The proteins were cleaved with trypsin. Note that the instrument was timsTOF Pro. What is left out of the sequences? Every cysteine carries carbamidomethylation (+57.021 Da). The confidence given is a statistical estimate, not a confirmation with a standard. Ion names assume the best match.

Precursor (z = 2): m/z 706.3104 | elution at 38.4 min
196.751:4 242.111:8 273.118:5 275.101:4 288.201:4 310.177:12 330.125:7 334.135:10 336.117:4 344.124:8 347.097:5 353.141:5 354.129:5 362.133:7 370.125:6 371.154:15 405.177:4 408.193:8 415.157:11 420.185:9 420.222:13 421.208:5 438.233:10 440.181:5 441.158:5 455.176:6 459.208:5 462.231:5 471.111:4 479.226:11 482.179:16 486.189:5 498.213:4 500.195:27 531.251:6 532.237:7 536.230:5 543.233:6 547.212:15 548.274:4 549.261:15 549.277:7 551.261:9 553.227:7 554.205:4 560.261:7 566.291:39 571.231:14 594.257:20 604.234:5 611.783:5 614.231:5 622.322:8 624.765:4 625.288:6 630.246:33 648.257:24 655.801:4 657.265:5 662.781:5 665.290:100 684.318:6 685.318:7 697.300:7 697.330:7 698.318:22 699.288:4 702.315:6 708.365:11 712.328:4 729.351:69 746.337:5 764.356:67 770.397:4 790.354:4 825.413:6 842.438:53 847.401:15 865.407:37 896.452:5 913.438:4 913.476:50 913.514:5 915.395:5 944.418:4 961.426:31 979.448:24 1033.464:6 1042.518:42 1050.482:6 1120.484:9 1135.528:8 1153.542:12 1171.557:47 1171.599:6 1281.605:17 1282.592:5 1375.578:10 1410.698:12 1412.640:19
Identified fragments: 479.226 [y4], 594.257 [y5 +D], 665.290 [y6 +A], 764.356 [y7 +V], 865.407 [y8 +T], 979.448 [y9 +N], 1050.482 [y10 +A], 275.101 [b2 +(-17.03)-QY], 362.133 [b3 +S], 547.212 [b5 +AN], 648.257 [b6 +T], 847.401 [y8-H2O], 961.426 [y9-H2O], 1033.464 [y10-NH3], 1120.484 [y11-NH3], 560.261 [y11-H2O++], 344.124 [b3-H2O], 415.157 [b4-H2O], 630.246 [b6-H2O], 334.135 [a3], 697.300 [precursor-H2O++], 273.118 [SAN internal], 347.097 [ADC internal]
Best candidate: (-17.03)-QYSANTVADCATK, 99%
PTMs: cyclisation to pyroglutamate on the N-terminus; Precursor error: -1.6 ppm; Intensity explained: 36%; Cleavages seen: 8 of 12; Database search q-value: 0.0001; From protein: Plasminogen (plg, A0A8C9ZS97); Protein positions: 40-52; Observed mass: 1410.606 Da; Order not shown by the fragments: Q1-Y2, C10-K13